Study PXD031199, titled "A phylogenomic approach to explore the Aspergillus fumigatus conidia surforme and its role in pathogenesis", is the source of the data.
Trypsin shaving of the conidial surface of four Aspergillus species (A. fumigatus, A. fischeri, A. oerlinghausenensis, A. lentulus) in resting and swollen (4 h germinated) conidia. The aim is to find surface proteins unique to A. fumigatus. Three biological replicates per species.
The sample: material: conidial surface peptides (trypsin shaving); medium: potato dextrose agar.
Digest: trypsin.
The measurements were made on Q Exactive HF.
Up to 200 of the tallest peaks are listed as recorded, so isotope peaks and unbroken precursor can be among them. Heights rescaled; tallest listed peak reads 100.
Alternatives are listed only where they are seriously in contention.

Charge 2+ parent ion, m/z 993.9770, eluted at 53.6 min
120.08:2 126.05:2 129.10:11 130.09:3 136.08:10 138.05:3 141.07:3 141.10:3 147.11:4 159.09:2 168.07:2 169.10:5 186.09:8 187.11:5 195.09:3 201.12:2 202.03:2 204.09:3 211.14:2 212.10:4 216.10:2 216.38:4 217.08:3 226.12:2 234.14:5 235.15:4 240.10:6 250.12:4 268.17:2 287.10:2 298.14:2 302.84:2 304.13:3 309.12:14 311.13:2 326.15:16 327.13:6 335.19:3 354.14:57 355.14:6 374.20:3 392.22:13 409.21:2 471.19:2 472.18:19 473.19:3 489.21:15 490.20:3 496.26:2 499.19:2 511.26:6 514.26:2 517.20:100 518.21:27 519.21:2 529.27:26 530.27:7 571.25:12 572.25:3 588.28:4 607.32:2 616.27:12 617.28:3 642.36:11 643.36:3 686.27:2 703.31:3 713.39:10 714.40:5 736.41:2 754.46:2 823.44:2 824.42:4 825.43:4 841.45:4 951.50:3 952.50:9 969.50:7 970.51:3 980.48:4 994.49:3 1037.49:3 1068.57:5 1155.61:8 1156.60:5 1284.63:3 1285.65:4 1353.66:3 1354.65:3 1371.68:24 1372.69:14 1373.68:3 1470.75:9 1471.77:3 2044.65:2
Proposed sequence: (-17.03)-QGANYVSESVQQALHGTSK, probability 99%
Modifications: cyclisation to pyroglutamate on the N-terminus | Theoretical neutral mass: 1985.9443 Da | Bonds covered: 16 of 18 | Source protein: Glucose-repressible gene protein (ALT_7230, A0AAN5YLY5) | Protein positions: 6-24 | Precursor neutral mass: 1985.939 Da
Assigned peaks: y1-H2O 129.10, y1-NH3 130.09, Imm-Y 136.08, a2 141.07, y1 147.11, internal VS-H2O 169.10, internal AN 186.09, internal VS 187.11, internal HG 195.09, a3 212.10, internal SE 217.08, y2 234.14, b3 240.10, a4 326.15, y3 335.19, b4 354.14, b4 13C 355.14, y4-H2O 374.20, y4 392.22, a5 489.21, b5-H2O 499.19, y5-H2O 511.26, b5 517.20, b5 13C 518.21, b5 13C2 519.21, y5 529.27, y5 13C 530.27, a6 588.28, b6 616.27, b6 13C 617.28, y6 642.36, y6 13C 643.36, b7 703.31, y7 713.39, y7 13C 714.40, y8-H2O 823.44, y8-NH3 824.42, y8-NH3 13C 825.43, y8 841.45, y9-H2O 951.50, y9 969.50, y9 13C 970.51, y10 1068.57, y11 1155.61, y11 13C 1156.60, y13-H2O 1353.66, y13-NH3 1354.65, y13 1371.68, y13 13C 1372.69, y14 1470.75, y14 13C 1471.77